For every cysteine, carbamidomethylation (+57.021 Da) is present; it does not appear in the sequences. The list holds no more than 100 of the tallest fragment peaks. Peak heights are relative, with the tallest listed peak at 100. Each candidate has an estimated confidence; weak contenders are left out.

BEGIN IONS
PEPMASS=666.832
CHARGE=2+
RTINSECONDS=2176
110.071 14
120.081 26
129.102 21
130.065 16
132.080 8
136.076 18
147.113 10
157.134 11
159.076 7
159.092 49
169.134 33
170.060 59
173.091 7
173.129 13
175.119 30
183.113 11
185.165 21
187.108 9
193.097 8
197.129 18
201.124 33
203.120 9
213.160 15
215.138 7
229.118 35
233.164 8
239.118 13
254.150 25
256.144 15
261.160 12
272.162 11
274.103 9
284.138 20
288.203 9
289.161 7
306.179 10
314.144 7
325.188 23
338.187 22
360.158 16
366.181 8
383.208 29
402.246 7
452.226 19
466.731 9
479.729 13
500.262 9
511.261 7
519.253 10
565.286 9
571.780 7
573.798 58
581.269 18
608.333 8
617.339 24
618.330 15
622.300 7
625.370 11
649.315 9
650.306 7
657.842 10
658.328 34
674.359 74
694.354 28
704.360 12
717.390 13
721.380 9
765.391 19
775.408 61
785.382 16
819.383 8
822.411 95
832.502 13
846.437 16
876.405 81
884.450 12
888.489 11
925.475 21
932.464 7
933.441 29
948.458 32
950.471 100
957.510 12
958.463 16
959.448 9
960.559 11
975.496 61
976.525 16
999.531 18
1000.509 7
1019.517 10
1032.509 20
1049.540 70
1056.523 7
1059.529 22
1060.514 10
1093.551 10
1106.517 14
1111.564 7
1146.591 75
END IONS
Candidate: WPVQGALEYNR (probable)
Calculated mass: 1331.6622 Da
Explained intensity: 38%
Bonds covered: 10 of 10
Residues whose order the peaks leave open: none
Fragment annotation:
imm Y 136.076
imm W 159.092
y1 175.119
a2 256.144
b2 284.138
y2 289.161
int PVQ 325.188
b3 383.208
y3 452.226
y8-H2O²⁺ 466.731
b4 511.261
y10-NH3²⁺ 565.286
y10²⁺ 573.798
y4 581.269
b6-NH3 622.300
precursor-NH3²⁺ 658.328
y5 694.354
y6 765.391
y7 822.411
y8-H2O 932.464
y8-NH3 933.441
y8 950.471
y9-NH3 1032.509
y9 1049.540
y10 1146.591
Probably co-isolated: LVANQVANDVSLTGGSAVQR [z=3] - b2 213.160, y3 402.246, y6 617.339, b6 625.370, y7 674.359, y8 775.408, y9 888.489, b9 925.475

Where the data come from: Biological source: Scophthalmus maximus. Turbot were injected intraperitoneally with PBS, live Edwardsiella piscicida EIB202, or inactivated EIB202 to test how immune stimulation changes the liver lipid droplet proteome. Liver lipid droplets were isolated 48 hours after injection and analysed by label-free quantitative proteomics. The sample: material: liver lipid droplets; time: 48 hours post-injection; treatment: PBS injection (control). The enzyme used for digestion was trypsin. Fragmentation by HCD; spectra measured on Q Exactive HF.